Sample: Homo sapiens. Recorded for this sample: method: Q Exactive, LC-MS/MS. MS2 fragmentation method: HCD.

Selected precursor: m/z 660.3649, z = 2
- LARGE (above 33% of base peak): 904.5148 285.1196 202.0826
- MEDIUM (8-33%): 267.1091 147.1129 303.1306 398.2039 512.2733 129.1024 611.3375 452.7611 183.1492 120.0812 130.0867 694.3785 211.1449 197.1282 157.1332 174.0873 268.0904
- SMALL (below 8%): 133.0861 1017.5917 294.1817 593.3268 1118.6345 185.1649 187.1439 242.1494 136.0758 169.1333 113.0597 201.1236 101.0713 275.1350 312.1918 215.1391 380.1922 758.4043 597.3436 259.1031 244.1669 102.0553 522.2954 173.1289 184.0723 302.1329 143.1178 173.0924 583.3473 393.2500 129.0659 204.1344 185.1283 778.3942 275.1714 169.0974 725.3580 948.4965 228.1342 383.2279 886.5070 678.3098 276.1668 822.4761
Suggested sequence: NSTIPITAEVFK - very strong, 99%
Modifications: none | Calculated monoisotopic mass: 1318.7133 Da | Mass error: +1.5 ppm | Bond coverage: 9 of 11 | Protein: Malate dehydrogenase, mitochondrial (MDH2, P40926) | Organism: Homo sapiens | Order taken from the database: N1-S2, P5-I6
Fragment matches: [(147.1129, "y1"), (294.1817, "y2"), (393.2500, "y3"), (522.2954, "y4"), (593.3268, "y5"), (694.3785, "y6"), (904.5148, "y8"), (452.7611, "y8(2+)"), (1017.5917, "y9"), (202.0826, "b2"), (303.1306, "b3"), (129.1024, "y1-18"), (130.0867, "y1-17"), (886.5070, "y8-18"), (184.0723, "b2-18"), (285.1196, "b3-18"), (398.2039, "b4-18"), (174.0873, "a2"), (275.1350, "a3"), (173.0924, "TA internal"), (183.1492, "IP-28 internal"), (187.1439, "TI-28 internal"), (197.1282, "TI-18 internal"), (211.1449, "IP internal"), (215.1391, "TI internal"), (302.1329, "TAE internal"), (312.1918, "TIP internal"), (383.2279, "PITA internal"), (512.2733, "PITAE internal"), (611.3375, "PITAEV internal"), (102.0553, "immonium E"), (120.0812, "immonium F")]